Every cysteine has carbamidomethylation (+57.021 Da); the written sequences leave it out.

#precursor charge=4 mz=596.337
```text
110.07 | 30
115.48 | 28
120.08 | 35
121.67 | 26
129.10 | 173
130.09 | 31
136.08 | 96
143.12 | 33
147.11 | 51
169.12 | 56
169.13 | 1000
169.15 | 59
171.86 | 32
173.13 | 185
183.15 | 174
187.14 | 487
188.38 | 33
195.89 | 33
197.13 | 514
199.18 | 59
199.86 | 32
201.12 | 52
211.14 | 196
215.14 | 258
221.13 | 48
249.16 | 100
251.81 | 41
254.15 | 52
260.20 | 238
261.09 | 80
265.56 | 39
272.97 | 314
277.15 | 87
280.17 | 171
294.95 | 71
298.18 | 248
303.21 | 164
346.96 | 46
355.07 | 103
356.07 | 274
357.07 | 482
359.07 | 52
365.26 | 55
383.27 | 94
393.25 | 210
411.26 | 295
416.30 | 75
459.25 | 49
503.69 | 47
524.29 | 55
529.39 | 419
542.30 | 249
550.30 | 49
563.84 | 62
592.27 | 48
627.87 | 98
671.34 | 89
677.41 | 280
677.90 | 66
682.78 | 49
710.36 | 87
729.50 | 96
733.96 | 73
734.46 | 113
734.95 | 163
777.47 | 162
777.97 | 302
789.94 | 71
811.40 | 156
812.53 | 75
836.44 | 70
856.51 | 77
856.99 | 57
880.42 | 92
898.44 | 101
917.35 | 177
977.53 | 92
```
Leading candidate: PVTIMEGTSLVQHLM[Oxidation]TVLIRK
ID confidence: 99%
Chemical formula: C105H184N28O30S2 | Monoisotopic mass: 2381.3175 Da | Backbone bonds with an ion: 15 of 20 | Measured neutral mass: 2381.319 Da | Residues the ladder does not order: P1-V2, G7-T8, H13-M15, T16-V17
Peak annotations: imm H = 110.07 | y1-H2O = 129.10 | y1-NH3 = 130.09 | y1 = 147.11 | a2 = 169.13 | VT-CO internal = 173.13 | TI-CO internal = 187.14 | b2 = 197.13 | VT internal = 201.12 | TI internal = 215.14 | ME internal = 261.09 | b3-H2O = 280.17 | b3 = 298.18 | y2 = 303.21 | y6^2 = 365.26 | a4 = 383.27 | b4-H2O = 393.25 | b4 = 411.26 | y3 = 416.30 | b5-H2O = 524.29 | y4 = 529.39 | b5 = 542.30 | y9^2 = 563.84 | y10^2 = 627.87 | b6 = 671.34 | y11^2 = 677.41 | b7-H2O = 710.36 | y6 = 729.50 | y12^2 = 733.96 | y12^2 13C = 734.46 | y13^2 = 777.47 | y13^2 13C = 777.97 | b8-H2O = 811.40 | y15^2 = 856.51 | b9-H2O = 898.44 | y17-H2O^2 = 977.53

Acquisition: Species: Homo sapiens. The spectra were recorded with HCD fragmentation.